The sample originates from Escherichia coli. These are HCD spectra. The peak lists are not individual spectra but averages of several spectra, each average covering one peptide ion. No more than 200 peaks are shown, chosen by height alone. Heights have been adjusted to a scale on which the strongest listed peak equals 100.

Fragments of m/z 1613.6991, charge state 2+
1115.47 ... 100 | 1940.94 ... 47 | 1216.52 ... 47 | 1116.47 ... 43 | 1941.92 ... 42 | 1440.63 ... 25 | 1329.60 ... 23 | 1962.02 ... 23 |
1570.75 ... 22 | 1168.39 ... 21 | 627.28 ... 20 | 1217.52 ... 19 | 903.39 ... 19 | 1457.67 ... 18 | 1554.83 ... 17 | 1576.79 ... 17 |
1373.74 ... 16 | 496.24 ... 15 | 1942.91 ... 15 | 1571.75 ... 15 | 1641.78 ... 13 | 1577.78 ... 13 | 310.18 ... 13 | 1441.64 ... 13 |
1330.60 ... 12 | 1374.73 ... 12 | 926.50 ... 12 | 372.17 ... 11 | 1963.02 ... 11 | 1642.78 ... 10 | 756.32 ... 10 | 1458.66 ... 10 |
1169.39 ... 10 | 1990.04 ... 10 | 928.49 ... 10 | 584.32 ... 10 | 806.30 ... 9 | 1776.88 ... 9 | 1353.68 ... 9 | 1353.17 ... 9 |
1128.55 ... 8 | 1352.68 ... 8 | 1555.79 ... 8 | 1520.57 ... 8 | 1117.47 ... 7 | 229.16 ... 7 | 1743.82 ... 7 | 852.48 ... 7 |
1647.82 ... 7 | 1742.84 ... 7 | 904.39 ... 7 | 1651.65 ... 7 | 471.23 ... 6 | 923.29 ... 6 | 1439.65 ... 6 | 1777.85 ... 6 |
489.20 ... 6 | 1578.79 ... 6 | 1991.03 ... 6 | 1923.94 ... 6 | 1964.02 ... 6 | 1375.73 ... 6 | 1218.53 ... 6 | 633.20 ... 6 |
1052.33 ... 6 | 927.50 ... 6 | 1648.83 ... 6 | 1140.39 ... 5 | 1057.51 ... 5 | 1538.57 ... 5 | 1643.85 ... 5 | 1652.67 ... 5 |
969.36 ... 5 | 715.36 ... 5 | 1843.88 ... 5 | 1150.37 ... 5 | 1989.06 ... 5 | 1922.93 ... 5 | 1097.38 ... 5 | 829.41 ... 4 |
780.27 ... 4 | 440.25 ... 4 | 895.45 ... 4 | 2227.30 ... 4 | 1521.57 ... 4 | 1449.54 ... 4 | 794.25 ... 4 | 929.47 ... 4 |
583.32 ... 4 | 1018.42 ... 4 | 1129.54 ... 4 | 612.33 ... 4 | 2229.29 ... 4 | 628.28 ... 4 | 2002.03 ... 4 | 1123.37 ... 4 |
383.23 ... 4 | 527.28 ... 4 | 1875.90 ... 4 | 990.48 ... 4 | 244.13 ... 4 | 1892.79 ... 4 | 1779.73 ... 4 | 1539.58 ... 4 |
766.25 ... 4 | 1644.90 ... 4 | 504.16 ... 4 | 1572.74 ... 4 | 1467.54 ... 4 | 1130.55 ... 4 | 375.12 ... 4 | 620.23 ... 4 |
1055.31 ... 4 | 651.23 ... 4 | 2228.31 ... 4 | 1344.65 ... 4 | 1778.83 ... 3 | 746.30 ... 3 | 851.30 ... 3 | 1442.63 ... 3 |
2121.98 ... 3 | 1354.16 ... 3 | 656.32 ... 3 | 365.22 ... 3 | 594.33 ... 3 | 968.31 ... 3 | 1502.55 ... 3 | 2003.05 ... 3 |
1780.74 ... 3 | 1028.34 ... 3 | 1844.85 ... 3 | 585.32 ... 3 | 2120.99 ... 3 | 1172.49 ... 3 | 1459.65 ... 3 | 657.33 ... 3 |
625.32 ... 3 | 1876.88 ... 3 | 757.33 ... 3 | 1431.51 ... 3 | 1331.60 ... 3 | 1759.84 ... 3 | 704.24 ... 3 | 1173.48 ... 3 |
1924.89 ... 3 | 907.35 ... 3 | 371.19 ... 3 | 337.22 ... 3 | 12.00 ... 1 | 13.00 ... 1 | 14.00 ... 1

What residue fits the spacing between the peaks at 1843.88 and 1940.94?
Measured gap 97.06 versus residue mass 97.05: a match to proline (P).

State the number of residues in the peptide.
28 amino acid residues.

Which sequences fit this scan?
* C(cam)IFCGLCEEAC(cam)PTTAIQLTPDFEMGEYK	almost certain

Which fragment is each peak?
1115.47	y9
1940.94	y17
1216.52	y10
1116.47	y9 iso1
1941.92	y17 iso1
1440.63	y12-NH3
1329.60	y11
1570.75	y13
627.28	y5
1217.52	y10 iso1
903.39	y7
1457.67	y12
496.24	y4
1942.91	y17 iso2
1571.75	y13 iso1
1641.78	y14
310.18	y2
1441.64	y12-NH3 iso1
1330.60	y11 iso1
1642.78	y14 iso1
756.32	y6
1458.66	y12 iso1
1117.47	y9 iso2
1743.82	y15 iso1
1742.84	y15
904.39	y7 iso1
1439.65	y12-H2O
489.20	internal PDFE
1923.94	y17-H2O iso1
1218.53	y10 iso2
1843.88	y16
1922.93	y17-H2O
440.25	internal QLTP
1018.42	y8
612.33	internal PTTAIQ
628.28	y5 iso1
1572.74	y13 iso2
620.23	internal PDFEM
1442.63	y12-NH3 iso2
1459.65	y12 iso2
757.33	y6 iso1
1331.60	y11 iso2
371.19	internal PTTA

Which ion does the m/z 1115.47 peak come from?
m/z 1115.47 corresponds to y9, i.e. the last 9 residues (PDFEMGEYK), charge 1+.

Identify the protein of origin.
NADH-quinone oxidoreductase subunit I (nuoI, P0AFD6), residues 99 to 126.